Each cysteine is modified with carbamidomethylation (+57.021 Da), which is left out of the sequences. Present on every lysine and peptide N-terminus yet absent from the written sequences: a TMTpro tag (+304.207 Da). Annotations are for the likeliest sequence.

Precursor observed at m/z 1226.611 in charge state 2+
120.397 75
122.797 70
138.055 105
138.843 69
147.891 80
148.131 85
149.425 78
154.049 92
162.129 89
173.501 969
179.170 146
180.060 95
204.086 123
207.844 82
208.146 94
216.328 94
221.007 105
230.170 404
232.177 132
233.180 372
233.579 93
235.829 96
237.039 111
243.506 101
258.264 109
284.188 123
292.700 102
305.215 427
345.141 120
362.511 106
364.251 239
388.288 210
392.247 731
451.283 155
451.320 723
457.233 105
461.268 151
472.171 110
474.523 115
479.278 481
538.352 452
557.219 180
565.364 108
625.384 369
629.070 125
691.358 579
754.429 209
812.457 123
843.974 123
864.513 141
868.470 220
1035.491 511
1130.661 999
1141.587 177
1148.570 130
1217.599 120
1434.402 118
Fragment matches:
- 305.215: intact tag
- 345.141: int. DTQ
- 364.251: a1
- 392.247: b1
- 451.283: a2
- 451.320: y1
- 461.268: b2-H2O
- 479.278: b2
- 538.352: y2
- 557.219: int. PDTQD
- 625.384: y3
- 691.358: b4
- 754.429: y4
- 868.470: y5
- 1035.491: b7
- 1141.587: y7
- 1148.570: b8
- 1217.599: p-H2O++
Peptide: SSPDTQDLYCLNESSK 99%
Modifications: only the fixed ones
Chemical formula: C91[13C]14H168N22[15N]4O38S
Share of listed intensity explained: 48%
Measured neutral mass: 2451.207 Da

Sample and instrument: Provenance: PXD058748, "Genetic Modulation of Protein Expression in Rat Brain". The sample comes from Rattus norvegicus. The sample was digested using trypsin. Instrument: Orbitrap Fusion (fragmentation by HCD).